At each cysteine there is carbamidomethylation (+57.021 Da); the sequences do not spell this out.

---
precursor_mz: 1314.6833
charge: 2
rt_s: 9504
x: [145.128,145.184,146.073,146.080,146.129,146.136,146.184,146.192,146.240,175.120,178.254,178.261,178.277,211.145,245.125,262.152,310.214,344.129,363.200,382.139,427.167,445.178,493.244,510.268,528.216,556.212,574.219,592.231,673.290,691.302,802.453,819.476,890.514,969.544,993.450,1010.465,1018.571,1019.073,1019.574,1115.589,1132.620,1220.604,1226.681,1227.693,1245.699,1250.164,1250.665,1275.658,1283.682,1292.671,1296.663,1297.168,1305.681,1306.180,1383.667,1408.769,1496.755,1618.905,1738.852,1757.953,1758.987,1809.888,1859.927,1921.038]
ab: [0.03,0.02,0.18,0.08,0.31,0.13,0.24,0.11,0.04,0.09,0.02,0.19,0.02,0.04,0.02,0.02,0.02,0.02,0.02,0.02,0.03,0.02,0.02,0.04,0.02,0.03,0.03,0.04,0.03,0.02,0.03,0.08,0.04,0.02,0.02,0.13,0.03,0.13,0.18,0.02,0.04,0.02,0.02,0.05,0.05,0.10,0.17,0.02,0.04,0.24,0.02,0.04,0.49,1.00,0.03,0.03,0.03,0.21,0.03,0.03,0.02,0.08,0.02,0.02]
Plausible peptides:
1. ETMTEVYRPLYLNQAPLVFTSR - 99%
Modifications: none; Formula: C119H186N30O35S; Calculated mass: 2627.3418 Da; Explained intensity: 64%; Species: Rhizobium etli; Precursor neutral mass: 2627.352 Da; Order not shown by the fragments: T2-E5, Y7-R8, P9-L10, P16-V18
Peaks accounted for: y1 = 175.120, int PL = 211.145, y2-NH3 = 245.125, y2 = 262.152, int PLV = 310.214, b3-H2O = 344.129, y3 = 363.200, b4-H2O = 445.178, y4-NH3 = 493.244, y4 = 510.268, b5-H2O = 574.219, b5 = 592.231, b6-H2O = 673.290, b6 = 691.302, y7-NH3 = 802.453, y7 = 819.476, y8 = 890.514, y16^2 = 969.544, b8 = 1010.465, y9 = 1018.571, y17^2 = 1019.073, y17^2+i = 1019.574, y10-NH3 = 1115.589, y10 = 1132.620, b10 = 1220.604, y11-H2O = 1227.693, y11 = 1245.699, y21^2 = 1250.164, y21^2+i = 1250.665, parent-H2O^2 = 1305.681, parent-NH3^2 = 1306.180, b11 = 1383.667, y12 = 1408.769, b12 = 1496.755, y14 = 1618.905, b14 = 1738.852, b15 = 1809.888, y16-NH3 = 1921.038

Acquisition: The sample originates from Rhizobium etli CFN 42. The peptides result from digestion with trypsin. Precursors were fragmented using HCD; instrument: LTQ.